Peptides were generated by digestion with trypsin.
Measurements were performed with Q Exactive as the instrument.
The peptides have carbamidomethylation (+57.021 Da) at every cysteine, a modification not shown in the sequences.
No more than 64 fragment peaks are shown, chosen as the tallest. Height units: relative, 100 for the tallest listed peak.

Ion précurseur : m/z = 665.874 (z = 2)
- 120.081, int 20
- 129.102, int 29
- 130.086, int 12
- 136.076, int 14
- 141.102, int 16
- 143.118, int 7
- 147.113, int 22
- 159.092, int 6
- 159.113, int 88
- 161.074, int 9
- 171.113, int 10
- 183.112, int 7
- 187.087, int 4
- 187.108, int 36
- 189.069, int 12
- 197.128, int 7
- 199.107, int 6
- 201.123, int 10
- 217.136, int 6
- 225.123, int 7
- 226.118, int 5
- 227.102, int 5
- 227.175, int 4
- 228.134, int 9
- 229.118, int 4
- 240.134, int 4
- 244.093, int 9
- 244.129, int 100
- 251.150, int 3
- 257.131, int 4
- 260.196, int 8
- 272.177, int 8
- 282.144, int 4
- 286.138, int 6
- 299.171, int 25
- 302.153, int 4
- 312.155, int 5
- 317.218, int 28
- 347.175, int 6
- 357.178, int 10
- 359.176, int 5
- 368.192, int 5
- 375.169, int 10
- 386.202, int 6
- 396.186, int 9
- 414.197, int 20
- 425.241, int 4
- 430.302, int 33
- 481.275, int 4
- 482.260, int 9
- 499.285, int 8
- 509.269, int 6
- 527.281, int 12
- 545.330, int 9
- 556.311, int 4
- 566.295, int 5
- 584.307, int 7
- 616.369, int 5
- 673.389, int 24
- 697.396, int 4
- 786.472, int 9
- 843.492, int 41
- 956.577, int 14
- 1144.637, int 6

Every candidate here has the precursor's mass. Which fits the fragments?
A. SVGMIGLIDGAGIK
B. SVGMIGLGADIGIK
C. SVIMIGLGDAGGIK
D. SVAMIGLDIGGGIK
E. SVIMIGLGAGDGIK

B fits best.

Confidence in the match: 99%
Fragment ions: 147.113 y1, 260.196 y2, 317.218 y3, 430.302 y4, 545.330 y5, 616.369 y6, 673.389 y7, 786.472 y8, 843.492 y9, 956.577 y10, 1144.637 y12, 187.108 b2, 244.129 b3, 375.169 b4, 129.102 y1-18, 130.086 y1-17, 226.118 b3-18, 159.113 a2, 347.175 a4, 143.118 IG-28 internal, 161.074 GM-28 internal, 171.113 IG internal, 189.069 GM internal, 201.123 DI-28 internal, 228.134 GLG internal, 229.118 DI internal, 244.093 GAD internal, 286.138 DIG internal, 299.171 GLGA internal, 302.153 GMI internal, 357.178 LGAD internal, 359.176 GMIG internal